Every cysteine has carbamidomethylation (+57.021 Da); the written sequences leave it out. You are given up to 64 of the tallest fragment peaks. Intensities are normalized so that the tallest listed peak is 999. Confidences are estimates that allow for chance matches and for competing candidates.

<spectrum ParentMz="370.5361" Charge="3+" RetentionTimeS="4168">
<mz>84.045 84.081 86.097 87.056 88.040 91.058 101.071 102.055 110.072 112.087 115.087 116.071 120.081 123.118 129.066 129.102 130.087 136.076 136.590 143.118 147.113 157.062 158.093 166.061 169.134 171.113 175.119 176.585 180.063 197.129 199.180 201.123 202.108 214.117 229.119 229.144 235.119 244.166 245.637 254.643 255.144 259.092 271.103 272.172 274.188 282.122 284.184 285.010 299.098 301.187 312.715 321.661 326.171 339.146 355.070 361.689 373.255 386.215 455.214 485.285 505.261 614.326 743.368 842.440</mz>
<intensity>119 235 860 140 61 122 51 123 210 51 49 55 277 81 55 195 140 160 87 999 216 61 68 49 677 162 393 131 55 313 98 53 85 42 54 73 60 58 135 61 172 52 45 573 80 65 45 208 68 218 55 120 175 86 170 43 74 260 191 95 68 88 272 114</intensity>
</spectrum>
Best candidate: GIPVEEVNPR
P(correct): 99%
Modifications: none
Mass error: -1.1 ppm
Matched intensity: 60%
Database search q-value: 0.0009
Source protein: Sodium/potassium-transporting ATPase subunit alpha (eat-6, Q27461)
Protein's organism: Caenorhabditis elegans
Measured neutral mass: 1108.586 Da
Fragment assignments:
- 143.118: a2
- 86.097: immonium L/I
- 169.134: PV-28 internal
- 272.172: y2
- 175.119: y1
- 197.129: PV internal
- 743.368: y6
- 386.215: y3
- 455.214: PVEE internal
- 326.171: PVE internal
- 255.144: y2-17
- 171.113: b2
- 87.056: immonium N
- 102.055: immonium E
- 84.045: immonium E-18
- 842.440: y7
- 485.285: y4
- 614.326: y5
- 136.590: y2^2+
- 158.093: y1-17
- 229.119: VE internal
- 201.123: VE-28 internal
- 259.092: EE internal
- 112.087: immonium R-17
- 214.117: VN internal

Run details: Organisms in this study: Caenorhabditis elegans and Homo sapiens. Protease for the digest: trypsin. Instrument: Q Exactive HF (fragmentation by HCD).